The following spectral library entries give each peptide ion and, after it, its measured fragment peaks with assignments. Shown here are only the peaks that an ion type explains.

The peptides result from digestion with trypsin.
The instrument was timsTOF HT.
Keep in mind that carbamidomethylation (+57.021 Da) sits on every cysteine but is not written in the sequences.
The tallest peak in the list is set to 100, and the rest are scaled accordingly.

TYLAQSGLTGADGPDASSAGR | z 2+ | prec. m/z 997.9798
378.202	2	b3
390.211	1	y4
449.243	1	b4
477.243	3	y5
548.281	1	y6
577.299	3	b5
664.327	2	b6
721.355	1	b7
760.360	1	y8
806.444	1	a8
817.385	4	y9
834.438	5	b8
917.470	1	b9-H2O
932.408	3	y10
935.489	3	b9
1060.463	5	y12
1063.546	1	b11
1161.510	2	y13
1418.653	1	y16
1546.711	3	y17
1599.743	1	y18-H2O
1617.747	5	y18
1730.833	5	y19
1994.947	100	parent
Estimated probability: 99%